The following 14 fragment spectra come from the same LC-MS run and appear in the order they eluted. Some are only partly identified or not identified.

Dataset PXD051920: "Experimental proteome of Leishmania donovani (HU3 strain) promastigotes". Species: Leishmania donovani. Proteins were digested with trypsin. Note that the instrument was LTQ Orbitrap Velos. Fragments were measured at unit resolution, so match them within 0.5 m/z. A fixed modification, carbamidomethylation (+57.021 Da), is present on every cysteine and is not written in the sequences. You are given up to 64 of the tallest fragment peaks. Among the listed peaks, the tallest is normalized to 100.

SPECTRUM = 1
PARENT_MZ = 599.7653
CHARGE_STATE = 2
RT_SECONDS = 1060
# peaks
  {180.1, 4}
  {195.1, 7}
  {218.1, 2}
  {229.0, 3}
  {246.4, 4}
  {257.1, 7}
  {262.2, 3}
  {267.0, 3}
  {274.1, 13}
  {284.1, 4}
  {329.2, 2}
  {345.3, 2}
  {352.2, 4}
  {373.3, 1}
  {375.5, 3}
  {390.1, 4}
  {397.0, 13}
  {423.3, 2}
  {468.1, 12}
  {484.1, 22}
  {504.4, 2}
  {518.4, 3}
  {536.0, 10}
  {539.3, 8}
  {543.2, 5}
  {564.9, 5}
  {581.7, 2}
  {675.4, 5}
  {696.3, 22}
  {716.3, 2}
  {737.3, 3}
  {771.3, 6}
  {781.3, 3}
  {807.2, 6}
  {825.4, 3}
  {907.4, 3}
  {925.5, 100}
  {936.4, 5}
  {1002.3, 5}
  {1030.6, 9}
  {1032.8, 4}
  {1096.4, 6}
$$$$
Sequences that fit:
1. LCTQCSGTGSK: fairly high
Fragment assignments: 274.1 is b2; 536.0 is y6; 543.2 is y10(2+); 696.3 is y7; 907.4 is y9-H2O; 925.5 is y9

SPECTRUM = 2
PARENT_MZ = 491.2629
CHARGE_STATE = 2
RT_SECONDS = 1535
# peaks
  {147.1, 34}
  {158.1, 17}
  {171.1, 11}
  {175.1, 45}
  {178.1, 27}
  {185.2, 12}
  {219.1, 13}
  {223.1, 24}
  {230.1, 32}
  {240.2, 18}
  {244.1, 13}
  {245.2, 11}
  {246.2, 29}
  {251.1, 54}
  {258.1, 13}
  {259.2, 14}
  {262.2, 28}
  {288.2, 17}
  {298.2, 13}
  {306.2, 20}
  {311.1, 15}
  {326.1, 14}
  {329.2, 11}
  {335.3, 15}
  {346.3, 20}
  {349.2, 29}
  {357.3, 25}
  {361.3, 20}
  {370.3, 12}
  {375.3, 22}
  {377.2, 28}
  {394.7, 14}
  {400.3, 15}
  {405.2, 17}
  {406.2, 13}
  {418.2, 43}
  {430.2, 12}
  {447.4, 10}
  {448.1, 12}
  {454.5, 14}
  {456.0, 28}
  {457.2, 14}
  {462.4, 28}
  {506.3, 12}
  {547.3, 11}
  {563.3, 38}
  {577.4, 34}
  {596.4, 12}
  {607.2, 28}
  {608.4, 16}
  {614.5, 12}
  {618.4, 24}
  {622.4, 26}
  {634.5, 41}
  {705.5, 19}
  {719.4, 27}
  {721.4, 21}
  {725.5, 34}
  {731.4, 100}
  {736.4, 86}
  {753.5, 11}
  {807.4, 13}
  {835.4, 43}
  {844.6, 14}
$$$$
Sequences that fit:
1. HILAAGEDR: high
Fragment assignments: 158.1 is y1-NH3; 175.1 is y1; 223.1 is a2; 251.1 is b2; 346.3 is b3-H2O; 506.3 is b5; 547.3 is y5; 563.3 is b6; 618.4 is y6; 731.4 is y7; 807.4 is b8; 844.6 is y8

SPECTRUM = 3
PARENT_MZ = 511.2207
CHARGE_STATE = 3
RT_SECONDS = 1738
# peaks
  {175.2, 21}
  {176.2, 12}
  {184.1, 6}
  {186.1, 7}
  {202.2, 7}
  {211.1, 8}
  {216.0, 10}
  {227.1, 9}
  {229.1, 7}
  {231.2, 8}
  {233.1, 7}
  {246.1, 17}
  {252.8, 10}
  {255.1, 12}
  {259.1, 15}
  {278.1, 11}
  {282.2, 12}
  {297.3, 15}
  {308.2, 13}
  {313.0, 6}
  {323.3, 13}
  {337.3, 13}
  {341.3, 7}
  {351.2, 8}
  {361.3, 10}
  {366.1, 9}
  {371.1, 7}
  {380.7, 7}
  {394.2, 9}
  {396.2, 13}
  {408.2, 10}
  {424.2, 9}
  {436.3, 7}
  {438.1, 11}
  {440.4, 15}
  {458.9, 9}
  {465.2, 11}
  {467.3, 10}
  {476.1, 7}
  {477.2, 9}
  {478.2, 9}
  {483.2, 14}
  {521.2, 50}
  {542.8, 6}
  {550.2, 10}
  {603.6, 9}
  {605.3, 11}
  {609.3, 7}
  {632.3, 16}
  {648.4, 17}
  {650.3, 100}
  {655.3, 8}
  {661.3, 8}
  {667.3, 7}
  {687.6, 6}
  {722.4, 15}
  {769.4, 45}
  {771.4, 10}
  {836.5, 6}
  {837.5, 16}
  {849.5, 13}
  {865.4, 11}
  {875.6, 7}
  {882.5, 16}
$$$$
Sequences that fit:
1. HAAASGCGGIECDAR: high
Fragment assignments: 175.2 is y1; 229.1 is y2-NH3; 246.1 is y2; 351.2 is b4; 361.3 is y3; 438.1 is b5; 477.2 is b6-H2O; 521.2 is y4; 632.3 is y5-H2O; 650.3 is y5; 655.3 is b7; 769.4 is b9; 882.5 is b10

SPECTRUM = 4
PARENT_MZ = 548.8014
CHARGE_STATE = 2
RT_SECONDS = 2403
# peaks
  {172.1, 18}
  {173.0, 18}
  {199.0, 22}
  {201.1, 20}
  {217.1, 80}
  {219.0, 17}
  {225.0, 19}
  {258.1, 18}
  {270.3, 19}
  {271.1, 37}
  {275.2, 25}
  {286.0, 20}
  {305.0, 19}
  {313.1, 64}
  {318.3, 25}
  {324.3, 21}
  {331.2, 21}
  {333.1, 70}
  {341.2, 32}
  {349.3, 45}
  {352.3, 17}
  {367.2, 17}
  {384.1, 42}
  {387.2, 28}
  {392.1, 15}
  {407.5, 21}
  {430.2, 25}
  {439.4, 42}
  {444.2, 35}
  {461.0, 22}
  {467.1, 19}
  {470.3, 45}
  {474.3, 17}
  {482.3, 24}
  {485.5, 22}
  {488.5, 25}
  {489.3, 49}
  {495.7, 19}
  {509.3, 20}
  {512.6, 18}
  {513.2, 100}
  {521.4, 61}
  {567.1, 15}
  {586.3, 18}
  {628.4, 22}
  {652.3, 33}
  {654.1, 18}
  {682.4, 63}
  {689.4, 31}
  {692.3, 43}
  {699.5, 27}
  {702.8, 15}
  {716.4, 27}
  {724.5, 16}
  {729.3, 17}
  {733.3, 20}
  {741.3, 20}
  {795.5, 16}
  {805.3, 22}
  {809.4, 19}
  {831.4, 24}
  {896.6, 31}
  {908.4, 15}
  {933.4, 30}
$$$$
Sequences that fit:
1. VTTLEDYKK: low
Fragment assignments: 201.1 is b2; 275.2 is y2; 682.4 is y5; 795.5 is y6; 896.6 is y7; 933.4 is b8-NH3

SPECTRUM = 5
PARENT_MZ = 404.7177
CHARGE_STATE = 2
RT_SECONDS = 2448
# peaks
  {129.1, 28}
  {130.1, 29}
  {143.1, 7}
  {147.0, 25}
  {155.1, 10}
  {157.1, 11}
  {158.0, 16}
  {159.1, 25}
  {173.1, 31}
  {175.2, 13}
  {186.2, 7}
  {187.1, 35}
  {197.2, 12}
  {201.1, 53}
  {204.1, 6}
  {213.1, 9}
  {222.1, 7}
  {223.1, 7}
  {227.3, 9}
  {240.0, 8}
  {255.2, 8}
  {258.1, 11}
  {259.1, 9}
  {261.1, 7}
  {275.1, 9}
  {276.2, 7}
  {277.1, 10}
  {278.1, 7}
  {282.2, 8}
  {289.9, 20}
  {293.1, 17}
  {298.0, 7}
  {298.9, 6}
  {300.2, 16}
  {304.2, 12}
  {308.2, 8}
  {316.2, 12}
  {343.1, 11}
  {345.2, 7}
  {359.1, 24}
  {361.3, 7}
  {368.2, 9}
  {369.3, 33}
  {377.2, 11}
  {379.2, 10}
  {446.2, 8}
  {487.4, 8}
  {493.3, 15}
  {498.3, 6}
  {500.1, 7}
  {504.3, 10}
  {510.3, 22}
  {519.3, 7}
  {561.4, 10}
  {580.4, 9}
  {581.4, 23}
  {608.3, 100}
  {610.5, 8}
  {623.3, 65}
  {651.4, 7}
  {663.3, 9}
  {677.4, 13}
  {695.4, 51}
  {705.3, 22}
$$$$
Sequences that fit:
1. LSDAQFK: medium
Fragment assignments: 129.1 is y1-H2O; 130.1 is y1-NH3; 147.0 is y1; 173.1 is a2; 201.1 is b2; 316.2 is b3; 493.3 is y4; 498.3 is b5-NH3; 608.3 is y5; 695.4 is y6

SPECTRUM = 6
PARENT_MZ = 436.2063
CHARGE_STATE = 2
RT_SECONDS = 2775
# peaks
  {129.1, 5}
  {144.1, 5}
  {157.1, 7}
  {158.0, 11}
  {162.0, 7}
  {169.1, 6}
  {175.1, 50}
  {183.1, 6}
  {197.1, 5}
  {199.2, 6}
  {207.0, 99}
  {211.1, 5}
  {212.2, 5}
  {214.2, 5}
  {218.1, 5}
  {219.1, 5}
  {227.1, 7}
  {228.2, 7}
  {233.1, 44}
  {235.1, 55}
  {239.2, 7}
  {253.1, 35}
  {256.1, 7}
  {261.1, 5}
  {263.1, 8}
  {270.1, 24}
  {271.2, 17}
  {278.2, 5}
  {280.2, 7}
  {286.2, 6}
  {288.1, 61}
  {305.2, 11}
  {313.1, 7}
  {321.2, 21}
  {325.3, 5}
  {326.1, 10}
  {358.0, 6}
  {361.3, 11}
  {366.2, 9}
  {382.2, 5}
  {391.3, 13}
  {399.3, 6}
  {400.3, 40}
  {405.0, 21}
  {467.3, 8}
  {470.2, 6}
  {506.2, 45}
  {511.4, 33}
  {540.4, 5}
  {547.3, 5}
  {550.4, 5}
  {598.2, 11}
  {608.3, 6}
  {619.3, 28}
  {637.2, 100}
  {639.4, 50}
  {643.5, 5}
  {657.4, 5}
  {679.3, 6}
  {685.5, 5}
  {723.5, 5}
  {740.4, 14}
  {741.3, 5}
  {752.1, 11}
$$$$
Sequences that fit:
1. SFMTTER: low
Fragment assignments: 157.1 is y1-H2O; 158.0 is y1-NH3; 175.1 is y1; 207.0 is a2; 235.1 is b2; 286.2 is y2-H2O; 366.2 is b3; 467.3 is b4; 506.2 is y4; 619.3 is y5-H2O; 637.2 is y5; 679.3 is b6-H2O

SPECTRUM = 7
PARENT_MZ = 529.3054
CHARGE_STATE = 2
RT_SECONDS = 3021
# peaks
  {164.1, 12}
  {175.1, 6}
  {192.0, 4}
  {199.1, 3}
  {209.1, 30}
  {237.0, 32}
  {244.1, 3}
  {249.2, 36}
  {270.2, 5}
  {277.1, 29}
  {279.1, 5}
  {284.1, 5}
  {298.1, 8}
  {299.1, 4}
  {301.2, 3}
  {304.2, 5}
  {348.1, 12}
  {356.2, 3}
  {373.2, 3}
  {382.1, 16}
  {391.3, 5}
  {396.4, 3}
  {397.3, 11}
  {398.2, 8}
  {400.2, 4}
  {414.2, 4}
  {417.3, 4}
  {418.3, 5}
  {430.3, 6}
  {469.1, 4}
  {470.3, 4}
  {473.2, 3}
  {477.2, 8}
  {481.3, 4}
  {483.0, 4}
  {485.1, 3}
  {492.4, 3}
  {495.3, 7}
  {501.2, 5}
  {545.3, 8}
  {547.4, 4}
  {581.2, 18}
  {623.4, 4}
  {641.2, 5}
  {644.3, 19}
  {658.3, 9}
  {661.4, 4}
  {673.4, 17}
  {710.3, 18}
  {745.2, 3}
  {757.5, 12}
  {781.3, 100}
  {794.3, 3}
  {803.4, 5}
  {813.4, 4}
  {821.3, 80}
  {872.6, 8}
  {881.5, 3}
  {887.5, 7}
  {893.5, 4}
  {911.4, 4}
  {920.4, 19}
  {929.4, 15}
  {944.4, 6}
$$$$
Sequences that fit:
1. KGDIVQLER: fairly high
Fragment assignments: 175.1 is y1; 284.1 is b3-NH3; 301.2 is b3; 304.2 is y2; 397.3 is b4-NH3; 400.2 is y3-NH3; 414.2 is b4; 417.3 is y3; 495.3 is b5-H2O; 545.3 is y4; 623.4 is b6-H2O; 644.3 is y5; 757.5 is y6; 872.6 is y7; 929.4 is y8

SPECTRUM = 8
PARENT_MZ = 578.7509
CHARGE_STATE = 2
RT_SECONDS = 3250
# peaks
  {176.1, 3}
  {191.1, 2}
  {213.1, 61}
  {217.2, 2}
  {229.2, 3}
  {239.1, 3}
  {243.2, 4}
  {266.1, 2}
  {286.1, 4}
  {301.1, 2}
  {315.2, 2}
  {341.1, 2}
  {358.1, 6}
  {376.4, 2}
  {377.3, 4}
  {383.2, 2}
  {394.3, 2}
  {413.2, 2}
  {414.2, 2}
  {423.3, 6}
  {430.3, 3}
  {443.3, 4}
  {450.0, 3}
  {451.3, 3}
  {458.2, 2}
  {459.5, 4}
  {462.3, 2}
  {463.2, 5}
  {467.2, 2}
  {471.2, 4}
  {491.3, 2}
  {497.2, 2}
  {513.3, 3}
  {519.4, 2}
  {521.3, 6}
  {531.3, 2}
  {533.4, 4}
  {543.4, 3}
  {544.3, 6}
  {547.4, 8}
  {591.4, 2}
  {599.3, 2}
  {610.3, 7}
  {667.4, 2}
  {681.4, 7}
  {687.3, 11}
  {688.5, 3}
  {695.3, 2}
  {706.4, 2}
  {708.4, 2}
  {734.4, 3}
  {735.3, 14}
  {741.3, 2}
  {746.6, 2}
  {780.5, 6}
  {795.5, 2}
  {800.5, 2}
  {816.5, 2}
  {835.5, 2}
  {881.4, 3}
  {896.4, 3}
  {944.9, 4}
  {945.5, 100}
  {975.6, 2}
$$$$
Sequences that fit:
1. SECVAFCQR: medium
Fragment assignments: 217.2 is b2; 286.1 is y2-NH3; 377.3 is b3; 463.2 is y3; 547.4 is b5; 610.3 is y4; 681.4 is y5; 780.5 is y6

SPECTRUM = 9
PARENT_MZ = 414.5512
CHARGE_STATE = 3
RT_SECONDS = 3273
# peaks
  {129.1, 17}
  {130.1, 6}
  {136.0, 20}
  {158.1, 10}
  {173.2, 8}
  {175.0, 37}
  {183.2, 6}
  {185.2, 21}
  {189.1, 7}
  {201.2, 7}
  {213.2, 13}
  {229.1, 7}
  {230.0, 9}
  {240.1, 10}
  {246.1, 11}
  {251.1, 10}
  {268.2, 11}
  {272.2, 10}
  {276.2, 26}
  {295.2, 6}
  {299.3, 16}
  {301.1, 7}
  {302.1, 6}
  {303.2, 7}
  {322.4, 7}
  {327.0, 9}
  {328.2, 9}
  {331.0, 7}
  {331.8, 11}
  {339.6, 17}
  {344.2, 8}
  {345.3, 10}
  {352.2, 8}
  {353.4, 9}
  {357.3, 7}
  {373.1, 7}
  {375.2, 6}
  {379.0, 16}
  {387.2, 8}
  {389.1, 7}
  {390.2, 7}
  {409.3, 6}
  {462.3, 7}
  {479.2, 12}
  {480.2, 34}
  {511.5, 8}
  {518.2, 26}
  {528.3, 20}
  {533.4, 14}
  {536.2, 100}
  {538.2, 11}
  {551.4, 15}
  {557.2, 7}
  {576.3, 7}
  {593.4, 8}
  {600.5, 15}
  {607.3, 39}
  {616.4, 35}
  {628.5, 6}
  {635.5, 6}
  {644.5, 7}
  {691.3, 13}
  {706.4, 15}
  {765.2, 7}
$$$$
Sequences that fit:
1. LLHDQVEMTR: medium
Fragment assignments: 158.1 is y1-NH3; 175.0 is y1; 240.1 is b4(2+); 276.2 is y2; 295.2 is b5-H2O(2+); 389.1 is y3-H2O; 390.2 is y3-NH3; 479.2 is b4; 518.2 is y4-H2O; 536.2 is y4; 607.3 is b5; 635.5 is y5; 706.4 is b6

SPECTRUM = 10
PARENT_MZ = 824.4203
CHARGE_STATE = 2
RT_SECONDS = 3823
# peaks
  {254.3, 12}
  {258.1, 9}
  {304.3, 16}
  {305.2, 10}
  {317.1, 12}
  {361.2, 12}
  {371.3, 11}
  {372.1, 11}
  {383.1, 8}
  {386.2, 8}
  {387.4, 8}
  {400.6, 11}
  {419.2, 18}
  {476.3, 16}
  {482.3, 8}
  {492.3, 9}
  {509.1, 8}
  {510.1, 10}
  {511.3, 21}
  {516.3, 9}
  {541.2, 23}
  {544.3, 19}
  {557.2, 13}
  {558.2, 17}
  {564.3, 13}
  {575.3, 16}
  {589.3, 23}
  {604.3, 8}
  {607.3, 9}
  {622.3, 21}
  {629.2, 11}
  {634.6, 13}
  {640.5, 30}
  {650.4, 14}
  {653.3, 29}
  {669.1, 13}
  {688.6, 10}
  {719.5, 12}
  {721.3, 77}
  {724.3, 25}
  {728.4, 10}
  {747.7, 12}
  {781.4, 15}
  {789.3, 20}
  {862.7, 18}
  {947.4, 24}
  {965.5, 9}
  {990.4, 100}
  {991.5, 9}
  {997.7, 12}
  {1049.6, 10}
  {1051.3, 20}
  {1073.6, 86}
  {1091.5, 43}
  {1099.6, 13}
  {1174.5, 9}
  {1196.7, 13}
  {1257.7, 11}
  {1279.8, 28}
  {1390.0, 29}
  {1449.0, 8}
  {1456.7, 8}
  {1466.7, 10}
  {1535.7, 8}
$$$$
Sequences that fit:
1. LSAPSTTPTTSAATGER: fairly high
Fragment assignments: 254.3 is b3-H2O; 304.3 is y2; 361.2 is y3; 516.3 is y5-NH3; 557.2 is b6; 604.3 is y6; 640.5 is y13(2+) or b7-H2O; 724.3 is y15(2+); 990.4 is y10; 991.5 is y10 iso1; 1073.6 is y11-H2O; 1091.5 is y11; 1174.5 is y12-H2O; 1279.8 is y13

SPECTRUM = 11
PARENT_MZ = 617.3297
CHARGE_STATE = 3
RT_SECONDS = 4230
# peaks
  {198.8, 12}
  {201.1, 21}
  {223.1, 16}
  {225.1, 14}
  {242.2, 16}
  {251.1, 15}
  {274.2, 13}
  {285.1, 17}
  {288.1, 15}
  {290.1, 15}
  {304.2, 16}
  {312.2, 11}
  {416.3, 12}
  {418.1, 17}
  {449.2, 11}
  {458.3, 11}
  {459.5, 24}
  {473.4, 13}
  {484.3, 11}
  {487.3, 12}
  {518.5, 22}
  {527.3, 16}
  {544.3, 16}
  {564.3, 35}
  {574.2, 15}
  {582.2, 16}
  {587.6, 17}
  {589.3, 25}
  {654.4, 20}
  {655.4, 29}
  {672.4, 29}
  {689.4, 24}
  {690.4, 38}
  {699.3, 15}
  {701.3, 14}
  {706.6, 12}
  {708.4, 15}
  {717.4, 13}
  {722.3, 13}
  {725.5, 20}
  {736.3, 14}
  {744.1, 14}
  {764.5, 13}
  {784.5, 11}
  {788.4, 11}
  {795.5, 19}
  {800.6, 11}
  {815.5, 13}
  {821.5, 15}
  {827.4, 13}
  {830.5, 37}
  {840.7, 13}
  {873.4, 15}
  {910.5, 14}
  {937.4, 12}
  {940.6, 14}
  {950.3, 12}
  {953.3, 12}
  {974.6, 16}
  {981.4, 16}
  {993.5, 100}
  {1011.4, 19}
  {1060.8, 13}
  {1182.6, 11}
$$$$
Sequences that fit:
1. HILSSTSLAGSAAHDGVAR: medium
Fragment assignments: 251.1 is b2; 484.3 is b10(2+); 654.4 is y6; 708.4 is b7-H2O or y7-NH3; 725.5 is y7; 744.1 is y16(2+); 800.6 is y17(2+); 821.5 is b8-H2O; 910.5 is b9; 940.6 is y10; 1011.4 is y11

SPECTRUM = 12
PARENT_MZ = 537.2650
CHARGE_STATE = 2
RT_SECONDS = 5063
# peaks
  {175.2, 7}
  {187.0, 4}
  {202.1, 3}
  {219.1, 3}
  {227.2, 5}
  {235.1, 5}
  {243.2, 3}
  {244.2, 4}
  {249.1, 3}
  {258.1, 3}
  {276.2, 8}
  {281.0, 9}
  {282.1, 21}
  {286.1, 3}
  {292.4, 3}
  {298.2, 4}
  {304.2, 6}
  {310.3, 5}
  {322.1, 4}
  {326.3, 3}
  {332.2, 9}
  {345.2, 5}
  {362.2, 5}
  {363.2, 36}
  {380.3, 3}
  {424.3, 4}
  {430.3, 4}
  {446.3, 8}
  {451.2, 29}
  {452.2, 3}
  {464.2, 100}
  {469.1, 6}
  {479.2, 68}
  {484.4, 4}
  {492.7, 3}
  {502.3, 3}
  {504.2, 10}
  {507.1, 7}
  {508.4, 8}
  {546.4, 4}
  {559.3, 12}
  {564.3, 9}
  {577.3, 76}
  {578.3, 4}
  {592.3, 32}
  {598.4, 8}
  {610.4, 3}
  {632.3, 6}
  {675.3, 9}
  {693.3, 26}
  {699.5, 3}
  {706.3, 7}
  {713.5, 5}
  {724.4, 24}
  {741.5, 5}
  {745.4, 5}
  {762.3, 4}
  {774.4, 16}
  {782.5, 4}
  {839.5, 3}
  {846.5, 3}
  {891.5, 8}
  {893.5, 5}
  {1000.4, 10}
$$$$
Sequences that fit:
1. EGYFLTSEK: high
Fragment assignments: 187.0 is b2; 258.1 is y2-H2O; 276.2 is y2; 322.1 is a3; 332.2 is b3-H2O; 345.2 is y3-H2O; 363.2 is y3; 446.3 is y4-H2O; 464.2 is y4; 479.2 is b4-H2O; 559.3 is y5-H2O; 577.3 is y5; 578.3 is y5 iso1; 592.3 is b5-H2O; 610.4 is b5; 693.3 is b6-H2O; 706.3 is y6-H2O; 724.4 is y6

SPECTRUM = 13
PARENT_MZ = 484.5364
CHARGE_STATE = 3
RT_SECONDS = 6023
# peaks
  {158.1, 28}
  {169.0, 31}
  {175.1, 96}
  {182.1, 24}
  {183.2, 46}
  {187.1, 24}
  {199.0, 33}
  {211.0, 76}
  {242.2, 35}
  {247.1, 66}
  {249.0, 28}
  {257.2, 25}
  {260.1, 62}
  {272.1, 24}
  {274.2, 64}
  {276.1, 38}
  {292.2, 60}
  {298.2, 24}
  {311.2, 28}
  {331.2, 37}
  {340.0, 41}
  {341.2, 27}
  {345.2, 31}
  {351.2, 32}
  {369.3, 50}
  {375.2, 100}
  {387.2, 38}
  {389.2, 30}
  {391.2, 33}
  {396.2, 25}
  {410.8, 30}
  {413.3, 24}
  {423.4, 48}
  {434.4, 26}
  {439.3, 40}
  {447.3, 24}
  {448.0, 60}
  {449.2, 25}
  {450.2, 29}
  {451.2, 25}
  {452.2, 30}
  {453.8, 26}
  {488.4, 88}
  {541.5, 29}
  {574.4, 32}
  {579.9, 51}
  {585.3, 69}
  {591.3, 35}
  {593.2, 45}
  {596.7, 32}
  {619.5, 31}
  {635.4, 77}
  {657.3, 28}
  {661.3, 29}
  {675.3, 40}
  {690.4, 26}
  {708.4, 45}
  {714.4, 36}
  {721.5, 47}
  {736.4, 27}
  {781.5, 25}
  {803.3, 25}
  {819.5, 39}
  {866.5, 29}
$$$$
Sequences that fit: unidentified

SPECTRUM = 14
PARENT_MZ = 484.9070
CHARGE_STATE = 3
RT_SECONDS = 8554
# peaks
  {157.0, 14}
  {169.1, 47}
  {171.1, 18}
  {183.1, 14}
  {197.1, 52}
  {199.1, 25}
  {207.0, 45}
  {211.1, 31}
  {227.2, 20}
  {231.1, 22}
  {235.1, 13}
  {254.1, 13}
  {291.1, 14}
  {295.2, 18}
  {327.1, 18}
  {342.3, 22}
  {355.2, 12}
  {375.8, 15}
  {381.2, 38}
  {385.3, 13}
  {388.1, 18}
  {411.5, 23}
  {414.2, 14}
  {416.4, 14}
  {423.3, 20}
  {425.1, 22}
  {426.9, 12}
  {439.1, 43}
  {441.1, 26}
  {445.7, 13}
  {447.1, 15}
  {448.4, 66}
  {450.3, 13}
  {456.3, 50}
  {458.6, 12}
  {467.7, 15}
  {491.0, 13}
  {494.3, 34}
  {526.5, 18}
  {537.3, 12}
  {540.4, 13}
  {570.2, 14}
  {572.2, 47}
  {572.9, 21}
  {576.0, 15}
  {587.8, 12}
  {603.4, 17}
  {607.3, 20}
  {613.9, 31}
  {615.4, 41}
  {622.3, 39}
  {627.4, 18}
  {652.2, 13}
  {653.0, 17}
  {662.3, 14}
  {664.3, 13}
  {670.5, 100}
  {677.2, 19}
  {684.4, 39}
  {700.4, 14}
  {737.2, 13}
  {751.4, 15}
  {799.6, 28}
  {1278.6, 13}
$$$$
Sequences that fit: none found